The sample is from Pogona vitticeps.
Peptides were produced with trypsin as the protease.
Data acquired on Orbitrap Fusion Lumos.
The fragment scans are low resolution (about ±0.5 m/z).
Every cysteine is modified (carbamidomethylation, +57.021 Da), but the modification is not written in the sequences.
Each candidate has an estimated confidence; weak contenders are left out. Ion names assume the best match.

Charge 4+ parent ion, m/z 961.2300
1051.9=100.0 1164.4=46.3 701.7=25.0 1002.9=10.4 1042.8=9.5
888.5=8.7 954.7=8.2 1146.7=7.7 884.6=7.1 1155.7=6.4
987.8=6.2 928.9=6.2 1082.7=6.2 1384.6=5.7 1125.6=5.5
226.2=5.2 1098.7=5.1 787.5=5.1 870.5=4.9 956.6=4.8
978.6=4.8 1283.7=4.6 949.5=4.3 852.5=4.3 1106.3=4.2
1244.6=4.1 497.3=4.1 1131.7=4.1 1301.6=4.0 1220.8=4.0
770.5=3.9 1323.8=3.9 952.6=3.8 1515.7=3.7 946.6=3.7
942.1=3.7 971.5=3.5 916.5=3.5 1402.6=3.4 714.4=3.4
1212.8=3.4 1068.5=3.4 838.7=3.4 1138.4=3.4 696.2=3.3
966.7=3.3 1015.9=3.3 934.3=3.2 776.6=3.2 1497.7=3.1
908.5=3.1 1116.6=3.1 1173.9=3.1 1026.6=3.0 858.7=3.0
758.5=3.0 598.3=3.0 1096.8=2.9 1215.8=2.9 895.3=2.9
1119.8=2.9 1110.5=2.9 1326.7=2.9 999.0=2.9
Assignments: y7 (838.7) | y8 (966.7) | y17++ (954.7) | y18++ (1002.9) | y19++ (1051.9) | y19+++ (701.7) | y21++ (1164.4) | y22++ (1220.8) | b8 (787.5) | b9 (888.5) | b12 (1244.6) | b13 (1301.6) | b14 (1402.6) | b15 (1515.7) | b26++ (1323.8) | y19-H2O++ (1042.8) | b9-H2O (870.5) | b14-H2O (1384.6) | b15-H2O (1497.7)
Proposed peptide: SSPACGQVTPCVGTIPQPPGPTQQLSTEQSPHTLRK
Chance of being right: 0.90
Alternatives: n/a
Molecular formula: C162H265N49O55S2; Precursor mass error: +0.6 ppm; Matched intensity: 59%; Cleavages seen: 12 of 35; From protein: Rho GTPase-activating protein 44 isoform X1 (ARHGAP44, A0ABM5FM62); Protein positions: 754-789; Species: Pogona vitticeps; Observed mass: 3840.891 Da; Order not fixed by the main ion series: S1-V8, P10-V12, P16-Q17, G20-S26, T27-E28, S30-K36